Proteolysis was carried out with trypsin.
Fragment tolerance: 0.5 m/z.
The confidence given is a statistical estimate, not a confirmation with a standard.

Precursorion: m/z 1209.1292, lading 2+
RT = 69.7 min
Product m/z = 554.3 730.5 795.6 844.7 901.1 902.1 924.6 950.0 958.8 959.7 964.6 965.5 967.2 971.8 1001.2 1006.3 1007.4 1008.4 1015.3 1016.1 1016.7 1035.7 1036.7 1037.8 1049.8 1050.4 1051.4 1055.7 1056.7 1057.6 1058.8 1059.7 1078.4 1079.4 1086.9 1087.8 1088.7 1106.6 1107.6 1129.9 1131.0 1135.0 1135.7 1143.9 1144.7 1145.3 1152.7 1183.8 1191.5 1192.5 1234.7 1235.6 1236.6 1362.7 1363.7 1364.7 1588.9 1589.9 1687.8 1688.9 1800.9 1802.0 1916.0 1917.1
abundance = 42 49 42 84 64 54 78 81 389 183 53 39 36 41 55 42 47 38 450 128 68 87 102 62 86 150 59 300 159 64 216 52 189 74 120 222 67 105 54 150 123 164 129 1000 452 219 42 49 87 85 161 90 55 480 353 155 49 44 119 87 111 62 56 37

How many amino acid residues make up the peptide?
23 amino acid residues.

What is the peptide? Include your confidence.
- VFVGGEHTHAAQQPEVLDISGLI, probability 0.99

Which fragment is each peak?
730.5 is y7, 844.7 is b16^2+, 901.1 is b17^2+, 958.8 is b18^2+ or y9, 964.6 is b9, 965.5 is b9 isotope, 1015.3 is b19^2+, 1035.7 is b10, 1036.7 is y20^2+, 1055.7 is y10, 1056.7 is y10 isotope, 1058.8 is b20^2+, 1106.6 is b11, 1107.6 is b11 isotope, 1143.9 is b22^2+, 1183.8 is y11, 1234.7 is b12, 1235.6 is b12 isotope, 1362.7 is b13, 1363.7 is b13 isotope, 1588.9 is b15, 1589.9 is b15 isotope, 1687.8 is b16, 1688.9 is b16 isotope, 1800.9 is b17, 1802.0 is b17 isotope, 1916.0 is b18, 1917.1 is b18 isotope

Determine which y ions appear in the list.
y7, y10, y11 and y20.

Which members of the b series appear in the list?
b9, b10, b11, b12, b13, b15, b16, b17, b18, b19, b20 and b22.